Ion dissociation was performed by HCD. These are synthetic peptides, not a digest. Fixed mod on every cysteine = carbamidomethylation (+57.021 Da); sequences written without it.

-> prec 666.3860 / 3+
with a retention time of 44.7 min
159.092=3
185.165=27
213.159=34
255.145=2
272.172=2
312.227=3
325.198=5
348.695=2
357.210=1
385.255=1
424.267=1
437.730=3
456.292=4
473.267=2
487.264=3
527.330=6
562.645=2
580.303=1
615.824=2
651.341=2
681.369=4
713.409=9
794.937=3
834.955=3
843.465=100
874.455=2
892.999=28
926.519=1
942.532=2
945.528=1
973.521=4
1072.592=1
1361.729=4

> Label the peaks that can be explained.
272.172 = y2 +PR; 385.255 = y3 +L; 456.292 = y4 +A; 527.330 = y5 +A; 713.409 = y6 +W; 357.210 = y6++; 926.519 = y9 +GGV; 1361.729 = y14; 681.369 = y14++; 794.937 = y16++ +AR; 843.465 = y17++ +P; 562.645 = y17+++; 892.999 = y18++ +V; 942.532 = y19++ +V; 213.159 = b2 +LV; 312.227 = b3 +V; 255.145 = y2-NH3; 348.695 = y6-NH3++; 834.955 = y17-NH3++; 185.165 = a2; 325.198 = int. PAR; 424.267 = int. VPAR; 159.092 = imm(W)

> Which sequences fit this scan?
1. LVVPARPPSGPGGVWAALPR (confidence 99%)